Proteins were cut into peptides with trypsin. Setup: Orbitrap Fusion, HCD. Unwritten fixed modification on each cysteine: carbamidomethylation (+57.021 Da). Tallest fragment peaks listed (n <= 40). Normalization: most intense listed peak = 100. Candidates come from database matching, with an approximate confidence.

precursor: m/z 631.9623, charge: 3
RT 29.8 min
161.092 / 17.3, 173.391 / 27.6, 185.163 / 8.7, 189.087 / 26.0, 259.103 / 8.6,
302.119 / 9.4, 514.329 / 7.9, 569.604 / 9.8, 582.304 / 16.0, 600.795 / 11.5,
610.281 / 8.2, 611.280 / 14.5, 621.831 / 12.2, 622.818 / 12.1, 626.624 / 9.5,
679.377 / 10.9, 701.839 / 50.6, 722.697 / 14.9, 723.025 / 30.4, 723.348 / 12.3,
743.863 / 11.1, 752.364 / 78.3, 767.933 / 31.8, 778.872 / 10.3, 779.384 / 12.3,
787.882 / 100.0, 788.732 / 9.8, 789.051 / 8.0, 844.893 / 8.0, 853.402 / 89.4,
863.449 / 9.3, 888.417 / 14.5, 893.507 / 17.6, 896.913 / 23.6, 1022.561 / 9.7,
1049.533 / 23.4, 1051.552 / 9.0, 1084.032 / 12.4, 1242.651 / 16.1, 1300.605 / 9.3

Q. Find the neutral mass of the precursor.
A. The m/z less the proton mass (1.00728), all multiplied by 3, is 1892.865 Da.

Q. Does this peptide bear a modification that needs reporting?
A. No, there is none to report.

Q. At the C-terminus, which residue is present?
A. Lysine [K].

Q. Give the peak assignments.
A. y5 = 679.377; y7 +TI = 893.507; y8 +E = 1022.561; y10 +GY = 1242.651; y10²⁺ = 621.831; y11²⁺ +C = 701.839; y12²⁺ +T = 752.364; y13²⁺ +A = 787.882; y14²⁺ +M = 853.402; y15²⁺ +S = 896.913; b2 +TS = 189.087; y13-H2O²⁺ = 778.872; y14-NH3²⁺ = 844.893; y15-NH3²⁺ = 888.417; b3-H2O = 302.119; a2 = 161.092

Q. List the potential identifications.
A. TSMATCGYETIKEFQK
Reliability: confident, 99%

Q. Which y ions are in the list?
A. y5, y7, y8, y10, y11, y12, y13, y14 and y15.

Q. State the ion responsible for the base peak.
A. The m/z 787.882 peak is y13²⁺, meaning the last 13 residues (ATCGYETIKEFQK), charge 2+.

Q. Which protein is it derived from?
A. Putative oxidoreductase (FEAC_05060, A0A0D8FWX2), residues 346 to 361.

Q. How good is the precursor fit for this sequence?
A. The calculated value is m/z 631.9622, and the resulting error is +0.1 ppm.